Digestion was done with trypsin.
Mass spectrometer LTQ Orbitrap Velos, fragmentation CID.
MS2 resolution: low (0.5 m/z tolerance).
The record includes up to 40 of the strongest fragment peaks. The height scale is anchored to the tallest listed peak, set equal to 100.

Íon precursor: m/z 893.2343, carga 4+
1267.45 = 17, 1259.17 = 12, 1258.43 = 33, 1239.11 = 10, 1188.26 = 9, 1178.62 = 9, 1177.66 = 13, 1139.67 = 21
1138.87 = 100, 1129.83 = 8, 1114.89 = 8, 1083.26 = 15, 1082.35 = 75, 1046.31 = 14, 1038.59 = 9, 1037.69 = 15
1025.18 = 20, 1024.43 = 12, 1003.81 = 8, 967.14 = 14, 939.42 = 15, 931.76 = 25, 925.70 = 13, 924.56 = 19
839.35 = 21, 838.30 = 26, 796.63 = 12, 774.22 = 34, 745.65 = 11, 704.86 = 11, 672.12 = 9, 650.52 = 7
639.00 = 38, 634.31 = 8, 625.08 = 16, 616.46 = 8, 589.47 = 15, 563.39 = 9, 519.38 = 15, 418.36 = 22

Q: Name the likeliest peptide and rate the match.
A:
  (itraq8)-ISYQQLGTVLDDASVEGFFEK(itraq8)AGAIFR | confident, 99%

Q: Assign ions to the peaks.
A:
418.36 b(1)
563.39 y(5)
616.46 y(6)-H2O
634.31 y(6)
650.52 b(3)-H2O
672.12 y(9)^2
745.65 y(10)^2
774.22 y(11)^2
796.63 b(4)
924.56 b(5)
925.70 b(5)+i
931.76 y(14)^2
967.14 y(15)^2
1003.81 b(16)-H2O^2
1024.43 y(16)^2
1037.69 b(6)
1038.59 b(6)+i
1082.35 y(17)^2
1114.89 b(18)^2
1129.83 y(18)-H2O^2
1138.87 y(18)^2
1177.66 b(8)-H2O or y(8)-H2O
1188.26 y(19)^2 or b(19)^2
1239.11 y(20)^2
1258.43 y(21)-H2O^2
1267.45 y(21)^2